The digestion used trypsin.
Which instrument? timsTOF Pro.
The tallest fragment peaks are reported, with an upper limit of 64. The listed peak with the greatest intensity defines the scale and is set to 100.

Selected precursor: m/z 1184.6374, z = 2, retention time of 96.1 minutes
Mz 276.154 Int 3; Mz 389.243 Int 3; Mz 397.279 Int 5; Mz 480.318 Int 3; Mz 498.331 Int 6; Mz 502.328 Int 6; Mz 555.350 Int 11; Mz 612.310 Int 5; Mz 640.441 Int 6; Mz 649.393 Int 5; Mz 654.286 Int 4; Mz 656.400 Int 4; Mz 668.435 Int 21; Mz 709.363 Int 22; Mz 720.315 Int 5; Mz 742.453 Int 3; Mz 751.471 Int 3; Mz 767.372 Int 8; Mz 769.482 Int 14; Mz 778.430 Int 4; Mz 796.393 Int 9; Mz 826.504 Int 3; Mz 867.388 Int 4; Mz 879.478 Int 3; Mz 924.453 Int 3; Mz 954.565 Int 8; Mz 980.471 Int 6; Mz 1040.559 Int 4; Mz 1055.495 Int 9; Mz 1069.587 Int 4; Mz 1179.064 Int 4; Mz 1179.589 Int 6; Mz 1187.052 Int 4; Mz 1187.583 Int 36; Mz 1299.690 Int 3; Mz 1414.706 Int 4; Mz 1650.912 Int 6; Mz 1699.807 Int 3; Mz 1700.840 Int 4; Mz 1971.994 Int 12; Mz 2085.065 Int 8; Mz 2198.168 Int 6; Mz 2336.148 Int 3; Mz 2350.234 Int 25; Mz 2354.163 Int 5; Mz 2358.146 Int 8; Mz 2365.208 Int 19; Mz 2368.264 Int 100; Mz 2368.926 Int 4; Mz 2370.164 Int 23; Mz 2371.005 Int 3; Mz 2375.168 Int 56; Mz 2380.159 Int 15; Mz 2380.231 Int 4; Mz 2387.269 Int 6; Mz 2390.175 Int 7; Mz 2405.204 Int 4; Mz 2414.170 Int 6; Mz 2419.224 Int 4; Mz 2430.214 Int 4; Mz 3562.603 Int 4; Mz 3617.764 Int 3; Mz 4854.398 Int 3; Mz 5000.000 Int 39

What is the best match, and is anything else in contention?
VALITGITGQDGSYLTEFLLEK, probability 99%

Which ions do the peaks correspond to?
276.154 = y2, 389.243 = y3, 397.279 = b4, 480.318 = b5-H2O, 498.331 = b5, 502.328 = y4, 555.350 = b6, 640.441 = a7, 649.393 = y5, 668.435 = b7, 751.471 = b8-H2O, 769.482 = b8, 778.430 = y6, 826.504 = b9, 879.478 = y7, 954.565 = b10, 1069.587 = b11, 1299.690 = y11, 1414.706 = y12, 1700.840 = y15, 1971.994 = y18, 2085.065 = y19, 2198.168 = y20, 2368.264 = precursor

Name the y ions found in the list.
y2, y3, y4, y5, y6, y7, y11, y12, y15, y18, y19 and y20.

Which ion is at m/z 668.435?
The annotation at m/z 668.435 is b7, which stands for the first 7 residues (VALITGI), charge 1+.

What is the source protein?
GDP-mannose 4,6-dehydratase (EDS130_LOCUS10128, A0A814A2R2, Adineta ricciae), residues 18 to 39 (other genes whose proteins hold it: 1).